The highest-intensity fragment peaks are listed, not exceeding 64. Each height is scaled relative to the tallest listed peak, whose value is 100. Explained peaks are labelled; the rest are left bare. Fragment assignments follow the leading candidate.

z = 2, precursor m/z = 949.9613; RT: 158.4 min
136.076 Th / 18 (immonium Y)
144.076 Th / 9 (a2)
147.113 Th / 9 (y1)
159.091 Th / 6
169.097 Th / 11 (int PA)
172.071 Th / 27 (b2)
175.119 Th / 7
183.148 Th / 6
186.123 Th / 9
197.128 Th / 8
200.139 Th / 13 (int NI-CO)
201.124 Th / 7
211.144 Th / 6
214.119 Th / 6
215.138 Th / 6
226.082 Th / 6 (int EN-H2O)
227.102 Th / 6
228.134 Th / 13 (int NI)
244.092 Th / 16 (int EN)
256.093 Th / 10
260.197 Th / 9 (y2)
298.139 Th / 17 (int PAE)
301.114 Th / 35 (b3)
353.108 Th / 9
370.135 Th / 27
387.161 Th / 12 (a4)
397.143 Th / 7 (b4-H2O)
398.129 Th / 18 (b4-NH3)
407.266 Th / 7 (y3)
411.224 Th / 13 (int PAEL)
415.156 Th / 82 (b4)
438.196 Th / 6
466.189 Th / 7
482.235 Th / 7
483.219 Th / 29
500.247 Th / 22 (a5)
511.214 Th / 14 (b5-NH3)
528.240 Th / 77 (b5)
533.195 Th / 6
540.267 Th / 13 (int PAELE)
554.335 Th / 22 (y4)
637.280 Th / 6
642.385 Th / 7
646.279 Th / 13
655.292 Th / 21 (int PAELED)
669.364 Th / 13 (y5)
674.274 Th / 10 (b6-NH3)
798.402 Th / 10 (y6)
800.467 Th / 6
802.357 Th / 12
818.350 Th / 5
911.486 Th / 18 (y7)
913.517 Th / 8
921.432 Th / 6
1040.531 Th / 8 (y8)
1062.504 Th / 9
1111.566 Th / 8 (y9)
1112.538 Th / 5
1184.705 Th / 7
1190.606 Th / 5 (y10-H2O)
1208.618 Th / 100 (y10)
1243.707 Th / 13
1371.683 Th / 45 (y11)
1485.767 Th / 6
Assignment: [+57.0215]-GGENIYPAELEDFFLK
Match confidence: 60%

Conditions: The sample was sourced from Mus musculus. Sample conditions: genotype: wild type. Protein cleavage by trypsin. These are HCD spectra acquired on Q Exactive Plus.